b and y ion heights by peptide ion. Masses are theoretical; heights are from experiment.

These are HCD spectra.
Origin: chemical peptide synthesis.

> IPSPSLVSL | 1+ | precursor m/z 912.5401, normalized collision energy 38
132.1019 1 y(1)
211.1441 18 b(2)
219.1339 8 y(2)
298.1761 100 b(3)
318.2024 2 y(3)
431.2864 1 y(4)
482.2609 37 b(5)
518.3184 1 y(5)
595.3450 10 b(6)
615.3712 10 y(6)
694.4134 4 b(7)
781.4454 2 b(8)
799.4560 3 y(8)

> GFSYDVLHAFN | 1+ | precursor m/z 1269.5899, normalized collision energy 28
488.2252 87 y(4)
570.2195 11 b(5)
601.3093 29 y(5)
669.2878 13 b(6)
700.3777 15 y(6)
782.3719 14 b(7)
815.4046 4 y(7)
919.4308 75 b(8)
978.4680 4 y(8)
990.4680 100 b(9)
1137.5364 34 b(10)

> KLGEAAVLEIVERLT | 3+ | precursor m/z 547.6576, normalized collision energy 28
120.0655 9 y(1)
233.1496 3 y(2)
242.1863 1 b(2)
285.6659 1 b(6)(2+)
299.2078 1 b(3)
309.1845 14 y(5)(2+)
335.2001 5 b(7)(2+)
365.7265 12 y(6)(2+)
389.2507 14 y(3)
391.7422 8 b(8)(2+)
430.2478 1 y(7)(2+)
456.2635 12 b(9)(2+)
486.7899 3 y(8)(2+)
499.2875 4 b(5)
512.8055 4 b(10)(2+)
518.2933 63 y(4)
562.3397 1 b(11)(2+)
570.3246 25 b(6)
617.3617 100 y(5)
626.8610 1 b(12)(2+)
669.3930 75 b(7)
704.9116 19 b(13)(2+)
730.4457 51 y(6)
761.4536 11 b(14)(2+)
782.4771 29 b(8)
859.4883 29 y(7)
911.5197 48 b(9)
972.5724 6 y(8)
1024.6038 10 b(10)
1071.6409 1 y(9)
1123.6721 1 b(11)